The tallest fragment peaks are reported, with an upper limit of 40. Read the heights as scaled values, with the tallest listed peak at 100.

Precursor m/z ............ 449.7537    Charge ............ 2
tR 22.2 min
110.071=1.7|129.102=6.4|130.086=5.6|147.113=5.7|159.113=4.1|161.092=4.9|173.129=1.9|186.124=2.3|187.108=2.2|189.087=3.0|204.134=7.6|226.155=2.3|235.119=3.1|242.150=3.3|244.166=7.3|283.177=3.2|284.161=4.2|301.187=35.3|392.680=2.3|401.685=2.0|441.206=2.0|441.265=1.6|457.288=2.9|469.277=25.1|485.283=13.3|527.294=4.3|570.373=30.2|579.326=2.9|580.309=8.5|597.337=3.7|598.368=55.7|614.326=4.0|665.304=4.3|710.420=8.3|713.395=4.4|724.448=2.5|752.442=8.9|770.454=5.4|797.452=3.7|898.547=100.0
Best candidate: TSIQPGAPK 0.99
Mods: none; Theoretical neutral mass: 897.4920 Da; Precursor mass error: +1.0 ppm; Intensity explained: 22%; Bond coverage: 6 of 8; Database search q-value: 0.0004
Marked peaks: y5 469.28; y6-NH3 580.31; y7 710.42; y2 244.17; y1-H2O 129.10; y1 147.11; y1-NH3 130.09; a2 161.09; b3-H2O 284.16; y8 797.45; y6 597.34; b2 189.09; y2-H2O 226.16

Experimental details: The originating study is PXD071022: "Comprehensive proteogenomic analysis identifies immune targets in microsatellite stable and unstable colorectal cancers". The sample derives from Homo sapiens. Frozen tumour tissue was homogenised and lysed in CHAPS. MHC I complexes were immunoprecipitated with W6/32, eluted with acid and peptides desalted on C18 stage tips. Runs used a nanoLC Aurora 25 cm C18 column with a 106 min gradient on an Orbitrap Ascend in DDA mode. Sample conditions: material: primary tumor tissue (colon); clinical group: colorectal adenocarcinoma; extract: HLA class I peptides (W6/32 immunoprecipitation). The experiment did not involve protease digestion of the sample. For these measurements the instrument was Orbitrap Ascend.